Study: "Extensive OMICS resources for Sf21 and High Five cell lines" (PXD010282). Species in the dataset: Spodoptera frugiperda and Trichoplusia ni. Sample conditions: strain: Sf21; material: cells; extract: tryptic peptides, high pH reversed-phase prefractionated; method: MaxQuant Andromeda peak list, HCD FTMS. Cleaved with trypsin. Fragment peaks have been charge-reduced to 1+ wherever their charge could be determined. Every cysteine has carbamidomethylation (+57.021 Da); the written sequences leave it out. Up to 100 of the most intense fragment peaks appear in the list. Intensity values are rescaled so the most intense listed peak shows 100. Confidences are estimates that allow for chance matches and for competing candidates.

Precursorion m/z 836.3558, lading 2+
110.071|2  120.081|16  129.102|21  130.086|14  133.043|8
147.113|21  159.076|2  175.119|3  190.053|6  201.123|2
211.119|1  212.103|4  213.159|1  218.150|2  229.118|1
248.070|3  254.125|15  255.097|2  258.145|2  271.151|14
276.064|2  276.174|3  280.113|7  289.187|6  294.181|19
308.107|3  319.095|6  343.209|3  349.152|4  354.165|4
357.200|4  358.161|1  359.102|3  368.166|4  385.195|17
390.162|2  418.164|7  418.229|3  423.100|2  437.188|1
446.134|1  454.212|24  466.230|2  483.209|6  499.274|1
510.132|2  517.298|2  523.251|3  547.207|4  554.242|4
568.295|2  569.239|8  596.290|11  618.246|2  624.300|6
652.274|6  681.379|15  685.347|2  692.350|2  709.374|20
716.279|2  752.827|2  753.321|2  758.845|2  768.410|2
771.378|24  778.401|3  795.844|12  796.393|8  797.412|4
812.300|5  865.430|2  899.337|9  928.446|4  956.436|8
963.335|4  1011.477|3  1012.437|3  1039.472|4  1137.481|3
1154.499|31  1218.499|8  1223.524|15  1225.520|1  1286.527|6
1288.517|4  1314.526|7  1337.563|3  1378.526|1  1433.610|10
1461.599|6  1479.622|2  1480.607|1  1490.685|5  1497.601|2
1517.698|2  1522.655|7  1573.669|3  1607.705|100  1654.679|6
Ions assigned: 147.113: y1, 294.181: y2, 454.212: y3, 569.239: y4, 716.279: y5, 963.335: y7, 271.151: b2, 385.195: b3, 596.290: b5, 709.374: b6, 956.436: b8, 1218.499: b10, 1378.526: b11, 129.102: y1-H2O, 130.086: y1-NH3, 437.188: y3-NH3, 652.274: y5-CH4SO, 899.337: y7-CH4SO, 1223.524: y10-CH4SO, 1337.563: y11-CH4SO, 254.125: b2-NH3, 368.166: b3-NH3, 692.350: b6-NH3, 778.401: b7-H2O, 1039.472: b9-CH4SO, 1154.499: b10-CH4SO, 1314.526: b11-CH4SO, 1461.599: b12-CH4SO, 357.200: a3, 568.295: a5, 681.379: a6, 928.446: a8, 423.100: int. CM(ox)D, 510.132: int. SCM(ox)D, 120.081: imm(F), 133.043: imm(C(cam))
Top candidate: NRNPNLSCM(ox)DCFK
Assignment confidence: high, 99%
Alternative assignments: none close
PTMs: oxidation on M9 | Formula: C66H106N22O23S3 | Calculated monoisotopic mass: 1670.6963 Da | Bond coverage: 9 of 12 | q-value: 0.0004 | Neutral mass: 1670.697 Da | Order not shown by the fragments: N1-R2, P4-N5, S7-C8